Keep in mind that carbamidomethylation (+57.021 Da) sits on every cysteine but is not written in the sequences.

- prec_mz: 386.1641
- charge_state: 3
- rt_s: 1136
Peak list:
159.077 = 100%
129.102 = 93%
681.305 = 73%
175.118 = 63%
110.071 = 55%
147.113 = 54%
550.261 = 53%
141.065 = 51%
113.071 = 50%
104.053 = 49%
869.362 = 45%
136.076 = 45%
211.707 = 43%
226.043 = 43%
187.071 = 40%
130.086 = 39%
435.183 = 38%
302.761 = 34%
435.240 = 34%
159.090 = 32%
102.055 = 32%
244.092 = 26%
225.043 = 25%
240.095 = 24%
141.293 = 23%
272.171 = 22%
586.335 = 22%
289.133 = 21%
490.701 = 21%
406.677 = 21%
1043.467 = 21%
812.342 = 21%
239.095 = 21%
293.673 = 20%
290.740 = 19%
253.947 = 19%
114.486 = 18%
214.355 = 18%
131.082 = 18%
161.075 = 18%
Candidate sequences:
- TGEGMMDCKK (99%)
Molecular formula: C44H77N13O17S3
Calculated monoisotopic mass: 1155.4723 Da
Precursor mass error: -1.5 ppm
Bond coverage: 7 of 9
Measured neutral mass: 1155.470 Da
Explained peaks: 159.077 b2 | 129.102 y1-H2O | 681.305 y5 | 147.113 y1 | 550.261 y4 | 141.065 b2-H2O | 104.053 immonium M | 869.362 y7 | 187.071 internal GE | 130.086 y1-NH3 | 435.183 y7^2 | 435.240 y3 | 102.055 immonium E | 244.092 internal GEG | 289.133 internal CK | 490.701 y8-H2O^2 | 406.677 y6^2 | 812.342 y6 | 131.082 a2

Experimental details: Digestion protease: trypsin.